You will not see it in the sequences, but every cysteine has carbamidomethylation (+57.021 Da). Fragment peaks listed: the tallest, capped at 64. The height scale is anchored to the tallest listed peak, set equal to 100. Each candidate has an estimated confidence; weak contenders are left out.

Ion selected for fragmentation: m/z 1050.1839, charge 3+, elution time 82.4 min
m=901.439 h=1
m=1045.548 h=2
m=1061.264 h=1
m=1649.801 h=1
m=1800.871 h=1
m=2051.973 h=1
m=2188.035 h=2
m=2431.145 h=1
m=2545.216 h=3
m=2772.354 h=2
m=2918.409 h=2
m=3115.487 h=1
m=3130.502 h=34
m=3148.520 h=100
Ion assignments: {"1649.801": "b14", "1800.871": "y16", "2051.973": "y18", "2431.145": "y21", "2772.354": "y24", "3148.520": "p"}
Call: QTFDILELHNHPGFSAYNYDNDIALIK, low, 60%; alternatively something unlisted, low, 40%
Precursor neutral mass: 3147.530 Da

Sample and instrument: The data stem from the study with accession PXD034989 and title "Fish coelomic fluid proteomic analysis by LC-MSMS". Proteins were digested with trypsin. The peptides were measured on timsTOF Pro.